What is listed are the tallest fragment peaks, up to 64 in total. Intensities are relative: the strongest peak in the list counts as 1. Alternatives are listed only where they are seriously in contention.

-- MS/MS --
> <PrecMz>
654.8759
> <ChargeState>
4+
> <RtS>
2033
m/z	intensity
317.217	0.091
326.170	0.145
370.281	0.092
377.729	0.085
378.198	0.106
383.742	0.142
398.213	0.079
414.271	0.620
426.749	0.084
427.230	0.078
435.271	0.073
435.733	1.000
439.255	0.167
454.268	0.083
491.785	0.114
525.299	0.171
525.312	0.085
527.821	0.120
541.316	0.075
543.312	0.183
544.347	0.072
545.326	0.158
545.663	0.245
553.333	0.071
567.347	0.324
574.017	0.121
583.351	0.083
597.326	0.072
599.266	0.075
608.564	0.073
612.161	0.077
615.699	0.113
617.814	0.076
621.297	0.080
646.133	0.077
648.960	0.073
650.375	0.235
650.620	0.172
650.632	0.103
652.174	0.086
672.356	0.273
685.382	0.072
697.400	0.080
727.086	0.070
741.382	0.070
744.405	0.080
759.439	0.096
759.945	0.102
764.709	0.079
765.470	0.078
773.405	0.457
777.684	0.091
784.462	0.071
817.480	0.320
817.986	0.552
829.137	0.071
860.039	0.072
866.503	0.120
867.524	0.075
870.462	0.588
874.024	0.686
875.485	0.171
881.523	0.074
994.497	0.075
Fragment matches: y3 at 317.217, internal PID at 326.170, b3 at 370.281, y7-H2O++ at 378.198, b7++ at 383.742, y4 at 414.271, y8++ at 435.733, internal PIDL at 439.255, internal KPID at 454.268, b9++ at 491.785, y5-H2O at 525.299, b10++ at 541.316, y5 at 543.312, b15+++ at 545.326, b15+++ M+1 at 545.663, y11-H2O++ at 597.326, precursor-H2O++++ at 650.375, precursor-NH3++++ at 650.620, precursor-H2O++++ M+1 at 650.632, y6 at 672.356, y14-H2O++ at 759.439, y14-H2O++ M+1 at 759.945, y7 at 773.405, b15++ at 817.480, y15++ at 817.986, b8 at 867.524, y8 at 870.462, b16++ at 874.024, y16++ at 875.485
Suggested sequence: LKKPADITDVVKPIDLPTEEPKLG
Match confidence: very high, 99%
Modified residues: none
Chemical formula: C119H202N28O37
Error: -1.6 ppm
Share of listed intensity explained: 70%
Backbone bonds with an ion: 12 of 23
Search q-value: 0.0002
Neutral mass: 2615.474 Da
Order not fixed by the main ion series: L1-K3, P4-I7, V11-D15, K22-G24

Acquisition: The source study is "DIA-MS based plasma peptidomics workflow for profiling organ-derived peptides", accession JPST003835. Sample origin: Mus musculus. No protease was added before measurement. For these measurements the instrument was timsTOF HT.